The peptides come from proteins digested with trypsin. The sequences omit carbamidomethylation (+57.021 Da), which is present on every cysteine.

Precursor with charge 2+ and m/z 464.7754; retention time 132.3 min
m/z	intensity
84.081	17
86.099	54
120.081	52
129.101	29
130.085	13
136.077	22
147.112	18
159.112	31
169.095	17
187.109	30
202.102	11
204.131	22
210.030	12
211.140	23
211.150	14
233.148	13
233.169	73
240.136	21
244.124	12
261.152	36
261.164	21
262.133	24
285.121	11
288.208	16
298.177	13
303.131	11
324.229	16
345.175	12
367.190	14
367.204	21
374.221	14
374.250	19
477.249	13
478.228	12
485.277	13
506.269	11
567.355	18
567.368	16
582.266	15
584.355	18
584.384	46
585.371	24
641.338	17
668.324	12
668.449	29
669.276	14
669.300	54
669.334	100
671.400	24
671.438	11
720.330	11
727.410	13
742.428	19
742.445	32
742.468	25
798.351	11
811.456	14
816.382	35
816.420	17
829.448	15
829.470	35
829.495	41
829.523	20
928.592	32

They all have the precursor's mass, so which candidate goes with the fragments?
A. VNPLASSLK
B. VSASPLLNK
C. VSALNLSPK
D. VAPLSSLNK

Option B: VSASPLLNK. In terms of matched b and y ions, the counts are 3 for A, 9 for B, 6 for C and 4 for D.

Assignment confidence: very likely
Identified fragments: 84.081 (imm. K-NH3), 129.101 (y1-H2O), 130.085 (y1-NH3), 147.112 (y1), 159.112 (a2), 169.095 (b2-H2O), 187.109 (b2), 240.136 (b3-H2O), 244.124 (y2-NH3), 261.152 (y2), 298.177 (int. SPL), 324.229 (int. PLL), 345.175 (b4), 374.250 (y3), 567.355 (y5-NH3), 584.384 (y5), 671.400 (y6), 742.445 (y7), 811.456 (y8-H2O), 829.470 (y8)